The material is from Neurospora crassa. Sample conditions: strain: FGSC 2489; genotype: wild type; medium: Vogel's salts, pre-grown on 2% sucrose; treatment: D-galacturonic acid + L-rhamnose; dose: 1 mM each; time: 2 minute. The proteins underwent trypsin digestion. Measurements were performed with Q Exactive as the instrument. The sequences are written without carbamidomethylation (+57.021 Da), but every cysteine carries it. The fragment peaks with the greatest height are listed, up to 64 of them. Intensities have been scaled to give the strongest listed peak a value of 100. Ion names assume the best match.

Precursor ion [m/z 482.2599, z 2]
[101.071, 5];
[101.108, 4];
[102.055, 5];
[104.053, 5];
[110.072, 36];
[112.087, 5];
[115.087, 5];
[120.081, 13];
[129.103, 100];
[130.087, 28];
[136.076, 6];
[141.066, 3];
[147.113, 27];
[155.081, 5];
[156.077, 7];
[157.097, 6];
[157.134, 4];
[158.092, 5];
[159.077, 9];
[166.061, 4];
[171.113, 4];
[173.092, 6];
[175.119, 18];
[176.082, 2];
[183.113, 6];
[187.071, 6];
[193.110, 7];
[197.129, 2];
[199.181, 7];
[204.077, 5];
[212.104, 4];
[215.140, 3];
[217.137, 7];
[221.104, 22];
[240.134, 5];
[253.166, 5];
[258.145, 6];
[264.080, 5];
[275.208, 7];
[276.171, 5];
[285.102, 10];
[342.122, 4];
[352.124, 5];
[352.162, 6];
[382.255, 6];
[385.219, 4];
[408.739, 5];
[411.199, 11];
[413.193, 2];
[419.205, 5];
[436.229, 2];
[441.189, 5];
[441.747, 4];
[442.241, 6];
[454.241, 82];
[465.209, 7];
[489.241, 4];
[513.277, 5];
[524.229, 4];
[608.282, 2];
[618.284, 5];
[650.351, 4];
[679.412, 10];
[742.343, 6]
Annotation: 147.113 is y1 +K, 275.208 is y2 +K, 679.412 is y6, 408.739 is y7(2+) +H, 285.102 is b2 +M(ox)H, 342.122 is b3 +G, 441.189 is b4 +V, 129.103 is y1-H2O, 130.087 is y1-NH3, 221.104 is b2-CH4SO, 524.229 is b5-H2O, 413.193 is a4, 240.134 is int(GVT-H2O), 258.145 is int(GVT), 101.108 is immonium K, 104.053 is immonium M, 110.072 is immonium H, 120.081 is immonium F
Candidates, best first: {"M(ox)HGVTFKK": "confident, 99%"}
Elemental formula: C43H70N12O11S | Share of listed intensity explained: 47% | Cleavages seen: 6 of 7 | Protein match: 60s ribosomal protein (NCU08344, Q7RW15)